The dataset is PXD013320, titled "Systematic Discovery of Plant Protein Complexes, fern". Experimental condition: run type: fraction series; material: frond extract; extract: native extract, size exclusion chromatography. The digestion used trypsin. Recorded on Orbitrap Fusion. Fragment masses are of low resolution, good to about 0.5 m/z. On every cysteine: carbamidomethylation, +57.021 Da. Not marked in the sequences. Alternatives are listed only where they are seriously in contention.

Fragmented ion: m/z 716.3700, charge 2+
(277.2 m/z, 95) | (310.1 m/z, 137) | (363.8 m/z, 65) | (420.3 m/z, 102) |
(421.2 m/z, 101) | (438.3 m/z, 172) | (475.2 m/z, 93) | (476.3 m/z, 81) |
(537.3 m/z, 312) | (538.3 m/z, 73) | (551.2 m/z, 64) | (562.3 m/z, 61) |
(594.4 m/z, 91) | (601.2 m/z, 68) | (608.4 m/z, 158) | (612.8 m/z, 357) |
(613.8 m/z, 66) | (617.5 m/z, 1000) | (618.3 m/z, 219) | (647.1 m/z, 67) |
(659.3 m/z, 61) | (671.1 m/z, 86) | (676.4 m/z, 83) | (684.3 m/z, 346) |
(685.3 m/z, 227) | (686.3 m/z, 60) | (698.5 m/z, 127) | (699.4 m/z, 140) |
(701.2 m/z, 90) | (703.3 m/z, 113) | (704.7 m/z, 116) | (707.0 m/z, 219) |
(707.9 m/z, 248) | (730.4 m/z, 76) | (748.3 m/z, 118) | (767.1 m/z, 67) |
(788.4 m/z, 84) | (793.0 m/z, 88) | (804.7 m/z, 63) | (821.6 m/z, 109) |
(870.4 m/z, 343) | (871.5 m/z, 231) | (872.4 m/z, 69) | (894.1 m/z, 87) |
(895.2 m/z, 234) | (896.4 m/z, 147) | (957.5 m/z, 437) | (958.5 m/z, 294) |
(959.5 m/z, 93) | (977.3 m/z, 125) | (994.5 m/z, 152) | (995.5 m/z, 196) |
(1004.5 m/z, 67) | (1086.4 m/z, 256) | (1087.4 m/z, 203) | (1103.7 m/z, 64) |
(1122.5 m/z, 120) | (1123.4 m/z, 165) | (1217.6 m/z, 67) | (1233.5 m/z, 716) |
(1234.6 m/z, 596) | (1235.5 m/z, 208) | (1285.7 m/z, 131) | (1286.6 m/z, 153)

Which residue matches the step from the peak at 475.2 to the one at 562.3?
The separation is 87.1, consistent with serine (S) at residue mass 87.0.

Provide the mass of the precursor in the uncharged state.
A neutral mass of 1430.725 Da follows from (m/z − 1.00728) × 2.

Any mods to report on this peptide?
Nope.

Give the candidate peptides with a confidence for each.
VVFESWFVQYK
Confidence: 99%

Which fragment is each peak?
310.1  y2
438.3  y3
537.3  y4
684.3  y5
870.4  y6
957.5  y7
1086.4  y8
1233.5  y9
617.5  y9++
475.2  b4
562.3  b5
748.3  b6
994.5  b8
1122.5  b9
1285.7  b10
608.4  y9-H2O++
730.4  b6-H2O
538.3  y4 isotope
871.5  y6 isotope
958.5  y7 isotope
1087.4  y8 isotope
1234.6  y9 isotope

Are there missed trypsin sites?
None were missed.